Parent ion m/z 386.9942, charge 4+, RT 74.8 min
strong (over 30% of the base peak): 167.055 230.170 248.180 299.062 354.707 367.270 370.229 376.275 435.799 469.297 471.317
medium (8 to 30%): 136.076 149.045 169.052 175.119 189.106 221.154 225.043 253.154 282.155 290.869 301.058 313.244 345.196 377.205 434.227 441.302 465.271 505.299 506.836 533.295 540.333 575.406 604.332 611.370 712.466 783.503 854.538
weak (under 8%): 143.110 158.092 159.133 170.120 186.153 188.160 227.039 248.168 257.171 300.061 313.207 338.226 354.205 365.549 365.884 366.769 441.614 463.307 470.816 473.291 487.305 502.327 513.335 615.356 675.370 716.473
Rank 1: [TMT6plex]-M[Oxidation]GVAAHK[TMT6plex]K[TMT6plex]
Probability correct: 0.99
Explained intensity: 49%
Bonds covered: 7 of 7
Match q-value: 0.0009
Protein match: Protein S100-A8 (S100A8, P05109)
Position in protein: 78-85
Order not shown by the fragments: none
Ion assignments: 230.170 -> tag ion; 376.275 -> y1; 367.270 -> y2²⁺; 435.799 -> y3²⁺; 469.297 -> b3-CH4SO; 370.229 -> b2-CH4SO; 471.317 -> y4²⁺; 540.333 -> b4-CH4SO; 434.227 -> b2; 290.869 -> y3³⁺; 506.836 -> y5²⁺; 611.370 -> b5-CH4SO; 533.295 -> b3; 377.205 -> b1; 505.299 -> a3; 604.332 -> b4; 675.370 -> b5; 338.226 -> y5³⁺

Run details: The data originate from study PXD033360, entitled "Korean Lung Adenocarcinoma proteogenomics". The sample analysed here came from Homo sapiens. Recorded for this sample: material: lung tissue; clinical group: never-smoker lung adenocarcinoma without EGFR or ALK alteration; extract: tryptic peptides, high-pH reversed-phase fraction, global proteome; fraction: 17. The digestion used trypsin. Measured on Q Exactive (HCD).